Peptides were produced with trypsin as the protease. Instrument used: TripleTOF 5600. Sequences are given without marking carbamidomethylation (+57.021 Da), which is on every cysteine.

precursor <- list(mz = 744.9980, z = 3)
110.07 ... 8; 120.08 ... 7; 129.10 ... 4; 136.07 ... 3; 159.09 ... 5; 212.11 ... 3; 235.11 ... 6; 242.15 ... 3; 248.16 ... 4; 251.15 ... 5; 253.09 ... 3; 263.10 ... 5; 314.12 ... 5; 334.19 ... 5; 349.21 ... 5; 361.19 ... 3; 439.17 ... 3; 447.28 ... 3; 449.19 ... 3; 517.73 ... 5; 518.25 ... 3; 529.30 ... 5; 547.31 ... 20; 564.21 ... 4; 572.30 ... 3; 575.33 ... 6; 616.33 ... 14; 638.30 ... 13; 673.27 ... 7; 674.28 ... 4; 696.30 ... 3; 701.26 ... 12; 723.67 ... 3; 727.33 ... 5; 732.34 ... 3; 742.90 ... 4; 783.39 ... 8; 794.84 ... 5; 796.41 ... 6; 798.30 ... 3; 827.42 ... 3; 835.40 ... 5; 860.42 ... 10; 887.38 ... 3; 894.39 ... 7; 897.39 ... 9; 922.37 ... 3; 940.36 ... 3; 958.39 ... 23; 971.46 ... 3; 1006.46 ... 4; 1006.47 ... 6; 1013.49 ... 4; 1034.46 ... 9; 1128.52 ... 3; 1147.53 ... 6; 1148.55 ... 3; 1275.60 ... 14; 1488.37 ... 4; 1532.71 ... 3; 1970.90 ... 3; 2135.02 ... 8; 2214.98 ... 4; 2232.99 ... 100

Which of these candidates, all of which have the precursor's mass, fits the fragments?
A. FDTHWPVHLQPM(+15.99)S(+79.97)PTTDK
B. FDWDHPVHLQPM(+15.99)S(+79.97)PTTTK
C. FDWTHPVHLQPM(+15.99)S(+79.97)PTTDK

Option B. For the b and y ions, the match counts are 2 for A, 17 for B and 3 for C.

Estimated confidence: 99%
Peak identities:
- imm(H), 110.07
- imm(F), 120.08
- y1-H2O, 129.10
- imm(W), 159.09
- a2, 235.11
- int. LQ, 242.15
- y2, 248.16
- int. HL, 251.15
- b2, 263.10
- int. HPV, 334.19
- y3, 349.21
- int. WDH, 439.17
- b3, 449.19
- b8++, 517.73
- y5-H2O, 529.30
- y5, 547.31
- b4, 564.21
- int. PVHLQ, 575.33
- y6-H3PO4, 616.33
- b10++, 638.30
- y6-H2O, 696.30
- b5, 701.26
- precursor-CH4SO+++, 723.67
- b13-H3PO4++, 794.84
- y14++, 835.40
- y8-H3PO4, 860.42
- y8-CH4SO, 894.39
- b7, 897.39
- y8, 958.39
- a8, 1006.46
- b8, 1034.46
- b9, 1147.53
- b10, 1275.60
- y13, 1532.71
- y16, 1970.90
- precursor, 2232.99